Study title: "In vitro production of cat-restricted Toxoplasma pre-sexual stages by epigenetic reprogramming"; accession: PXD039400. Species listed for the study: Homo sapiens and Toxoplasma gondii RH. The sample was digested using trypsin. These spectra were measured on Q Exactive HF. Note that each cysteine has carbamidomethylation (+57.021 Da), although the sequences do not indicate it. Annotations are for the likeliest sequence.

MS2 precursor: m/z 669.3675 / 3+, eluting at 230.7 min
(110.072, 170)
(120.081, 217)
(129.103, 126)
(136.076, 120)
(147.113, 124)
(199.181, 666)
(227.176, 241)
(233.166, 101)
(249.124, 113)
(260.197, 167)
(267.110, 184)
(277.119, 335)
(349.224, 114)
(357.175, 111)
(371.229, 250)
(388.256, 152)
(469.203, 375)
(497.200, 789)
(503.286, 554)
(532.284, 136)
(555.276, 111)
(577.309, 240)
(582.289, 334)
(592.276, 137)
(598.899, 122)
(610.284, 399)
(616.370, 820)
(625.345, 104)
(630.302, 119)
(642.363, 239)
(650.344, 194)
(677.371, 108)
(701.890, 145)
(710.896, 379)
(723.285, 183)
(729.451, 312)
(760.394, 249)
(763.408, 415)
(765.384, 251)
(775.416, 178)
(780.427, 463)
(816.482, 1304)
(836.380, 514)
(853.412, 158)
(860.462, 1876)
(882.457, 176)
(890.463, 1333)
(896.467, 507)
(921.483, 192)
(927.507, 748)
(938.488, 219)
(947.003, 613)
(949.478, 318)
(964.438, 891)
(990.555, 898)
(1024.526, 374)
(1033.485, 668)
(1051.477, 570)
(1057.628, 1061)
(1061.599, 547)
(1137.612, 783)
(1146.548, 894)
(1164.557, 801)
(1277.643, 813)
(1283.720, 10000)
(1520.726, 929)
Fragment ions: 147.113 [y1] | 260.197 [y2] | 388.256 [y3] | 503.286 [y4] | 616.370 [y5] | 729.451 [y6] | 816.482 [y7] | 1057.628 [y9] | 1283.720 [y11] | 642.363 [y11++] | 710.896 [y12++] | 775.416 [y13++] | 890.463 [y15++] | 947.003 [y16++] | 227.176 [b2] | 1277.643 [b11] | 129.103 [y1-H2O] | 371.229 [y3-NH3] | 927.507 [y8-NH3] | 701.890 [y12-H2O++] | 938.488 [y16-NH3++] | 921.483 [b16-H2O++] | 199.181 [a2] | 267.110 [int. EH] | 357.175 [int. LDQ] | 497.200 [int. TEEH] | 555.276 [int. PELQS] | 110.072 [immonium H]
Match: ILTEEHPELQSLLDQLK (99%)
Mods: none
Molecular formula: C89H148N22O30
Mass error: +3.7 ppm
Explained intensity: 58%
Bonds covered: 13 of 16
Protein's organism: Toxoplasma gondii
Residues the ladder does not order: T3-E4, P7-E8, L9-Q10